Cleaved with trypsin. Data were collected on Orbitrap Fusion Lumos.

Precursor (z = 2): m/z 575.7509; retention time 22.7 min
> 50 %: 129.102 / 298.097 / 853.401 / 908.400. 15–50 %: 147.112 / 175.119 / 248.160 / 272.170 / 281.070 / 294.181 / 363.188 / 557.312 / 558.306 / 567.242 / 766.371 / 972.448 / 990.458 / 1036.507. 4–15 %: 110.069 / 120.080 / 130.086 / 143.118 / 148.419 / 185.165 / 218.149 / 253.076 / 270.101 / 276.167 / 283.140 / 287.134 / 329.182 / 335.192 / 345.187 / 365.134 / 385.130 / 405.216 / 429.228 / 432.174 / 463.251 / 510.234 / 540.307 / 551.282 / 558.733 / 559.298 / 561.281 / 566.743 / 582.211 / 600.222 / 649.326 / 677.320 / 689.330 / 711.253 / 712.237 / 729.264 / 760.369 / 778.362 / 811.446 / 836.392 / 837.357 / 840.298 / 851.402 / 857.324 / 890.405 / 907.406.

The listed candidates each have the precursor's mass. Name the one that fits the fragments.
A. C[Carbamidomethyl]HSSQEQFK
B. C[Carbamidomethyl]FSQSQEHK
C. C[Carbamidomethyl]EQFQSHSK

C[Carbamidomethyl]HSSQEQFK, candidate A. The b and y ion matches total 12 for A, 2 for B and 2 for C.

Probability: 99%
Assigned peaks: 110.07: imm(H); 120.08: imm(F); 129.10: y1-H2O; 130.09: y1-NH3; 147.11: y1; 270.10: a2; 294.18: y2; 298.10: b2; 365.13: b6++; 385.13: b3; 405.22: y3-NH3; 432.17: int SSQE; 551.28: y4; 566.74: precursor-H2O++; 567.24: precursor-NH3++; 582.21: b5-H2O; 600.22: b5; 711.25: b6-H2O; 712.24: b6-NH3; 729.26: b6; 766.37: y6; 840.30: b7-NH3; 853.40: y7; 857.32: b7; 972.45: y8-H2O; 990.46: y8